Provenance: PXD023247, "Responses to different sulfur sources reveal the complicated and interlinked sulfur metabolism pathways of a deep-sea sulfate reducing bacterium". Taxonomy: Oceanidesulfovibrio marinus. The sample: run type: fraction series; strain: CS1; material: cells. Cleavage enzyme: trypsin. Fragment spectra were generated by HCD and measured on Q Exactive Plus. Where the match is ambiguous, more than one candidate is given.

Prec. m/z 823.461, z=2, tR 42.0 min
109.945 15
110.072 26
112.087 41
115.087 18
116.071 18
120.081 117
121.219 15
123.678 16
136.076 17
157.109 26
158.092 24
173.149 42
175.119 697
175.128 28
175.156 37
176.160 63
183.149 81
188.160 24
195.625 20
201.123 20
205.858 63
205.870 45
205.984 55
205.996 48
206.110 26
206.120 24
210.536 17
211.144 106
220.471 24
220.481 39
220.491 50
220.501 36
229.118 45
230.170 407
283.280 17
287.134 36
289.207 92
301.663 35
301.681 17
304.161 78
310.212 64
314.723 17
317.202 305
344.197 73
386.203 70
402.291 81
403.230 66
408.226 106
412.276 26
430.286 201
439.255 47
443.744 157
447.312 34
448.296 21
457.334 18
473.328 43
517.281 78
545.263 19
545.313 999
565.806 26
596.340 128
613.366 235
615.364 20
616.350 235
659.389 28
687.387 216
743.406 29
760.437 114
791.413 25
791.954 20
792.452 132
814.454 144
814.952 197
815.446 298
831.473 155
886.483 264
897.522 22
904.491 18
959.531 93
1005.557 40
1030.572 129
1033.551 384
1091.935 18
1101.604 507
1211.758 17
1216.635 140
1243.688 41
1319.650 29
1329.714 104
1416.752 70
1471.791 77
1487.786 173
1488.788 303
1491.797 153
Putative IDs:
* [TMT6plex]-SLDAAQAFPIVER | near certain, 99%
Formula: C71[13C]4H121N18[15N]O22
Matched intensity: 75%
Bond coverage: 11 of 12
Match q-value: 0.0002
Organism: Oceanidesulfovibrio marinus
Order not shown by the fragments: P9-I10
Ions assigned: 112.087 = immonium R-NH3 | 120.081 = immonium F | 157.109 = y(1)-H2O | 158.092 = y(1)-NH3 | 175.119 = y(1) | 183.149 = int(PI-CO) | 201.123 = int(LD-CO) | 211.144 = int(PI) | 229.118 = int(LD) | 230.170 = intact tag | 287.134 = y(2)-NH3 | 289.207 = a(1) | 304.161 = y(2) | 310.212 = int(PIV) | 317.202 = b(1) | 386.203 = y(3)-NH3 | 402.291 = a(2) | 403.230 = y(3) | 412.276 = b(2)-H2O | 430.286 = b(2) | 439.255 = int(PIVE) | 545.313 = b(3) | 596.340 = y(5)-NH3 | 613.366 = y(5) | 616.350 = b(4) | 659.389 = a(5) | 687.387 = b(5) | 743.406 = y(6)-NH3 | 760.437 = y(6) | 814.454 = precursor-H2O^2+ | 814.952 = precursor-NH3^2+ | 815.446 = b(6) | 831.473 = y(7) | 886.483 = b(7) | 959.531 = y(8) | 1005.557 = a(8) | 1030.572 = y(9) | 1033.551 = b(8) | 1101.604 = y(10) | 1216.635 = y(11) | 1243.688 = b(10) | 1329.714 = y(12) | 1471.791 = b(12)